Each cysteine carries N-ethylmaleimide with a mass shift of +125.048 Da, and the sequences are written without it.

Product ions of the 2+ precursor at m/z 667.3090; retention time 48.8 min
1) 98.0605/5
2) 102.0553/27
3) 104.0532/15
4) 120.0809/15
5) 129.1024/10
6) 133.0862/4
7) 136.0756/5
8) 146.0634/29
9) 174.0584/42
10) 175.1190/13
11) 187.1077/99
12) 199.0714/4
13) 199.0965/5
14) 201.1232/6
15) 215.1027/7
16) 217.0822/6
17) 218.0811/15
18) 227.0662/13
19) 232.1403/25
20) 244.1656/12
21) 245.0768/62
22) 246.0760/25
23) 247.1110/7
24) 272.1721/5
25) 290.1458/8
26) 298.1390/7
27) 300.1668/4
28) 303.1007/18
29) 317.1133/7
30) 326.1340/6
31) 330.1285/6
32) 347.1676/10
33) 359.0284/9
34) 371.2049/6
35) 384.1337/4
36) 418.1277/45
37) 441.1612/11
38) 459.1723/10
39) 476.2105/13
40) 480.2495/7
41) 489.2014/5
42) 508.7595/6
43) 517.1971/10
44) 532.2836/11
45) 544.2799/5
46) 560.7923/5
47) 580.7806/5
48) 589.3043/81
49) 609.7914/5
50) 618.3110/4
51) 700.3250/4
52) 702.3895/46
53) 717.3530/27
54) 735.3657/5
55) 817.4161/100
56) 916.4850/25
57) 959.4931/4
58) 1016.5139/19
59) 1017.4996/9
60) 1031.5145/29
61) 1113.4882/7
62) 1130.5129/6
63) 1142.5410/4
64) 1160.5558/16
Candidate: [Acetyl]-MEDVDLGK[GG]DR, 99%
Mods: acetylation on the N-terminus and a diglycine remnant of ubiquitin on K8; Calculated monoisotopic mass: 1332.5980 Da; Precursor error: +4.1 ppm; Share of listed intensity explained: 69%; Bonds covered: 9 of 9; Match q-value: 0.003; Organism: Caenorhabditis elegans; Order not fixed by the main ion series: none
Marked peaks:
* 102.0553 = E immonium
* 104.0532 = M immonium
* 146.0634 = a1
* 174.0584 = b1
* 175.1190 = y1
* 187.1077 = int(DV-CO)
* 215.1027 = int(DV)
* 217.0822 = int(ED-CO)
* 227.0662 = int(ED-H2O)
* 245.0768 = int(ED)
* 272.1721 = int(GK[GG]-CO)
* 290.1458 = y2
* 300.1668 = int(GK[GG])
* 303.1007 = b2
* 330.1285 = int(DVD)
* 418.1277 = b3
* 459.1723 = int(EDVD)
* 489.2014 = a4
* 517.1971 = b4
* 532.2836 = y3
* 580.7806 = y9^2+
* 589.3043 = y4
* 702.3895 = y5
* 817.4161 = y6
* 916.4850 = y7
* 1031.5145 = y8
* 1142.5410 = y9-H2O
* 1160.5558 = y9

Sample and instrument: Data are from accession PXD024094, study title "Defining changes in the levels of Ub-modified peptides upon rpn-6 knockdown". Taxonomy: Caenorhabditis elegans. Study of how proteasome loss changes ubiquitinated peptides in young adult Caenorhabditis elegans. Day-5 adult worms were fed control vector RNAi or rpn-6 RNAi, and diGly-modified peptides were enriched and quantified label-free. Recorded for this sample: material: whole worms; genotype: wild type; time: day 5 of adulthood; extract: diGly (K-ε-GG) peptide enrichment; treatment: rpn-6 RNAi. Protein cleavage by trypsin. Mass spectrometer Q Exactive HF, fragmentation HCD.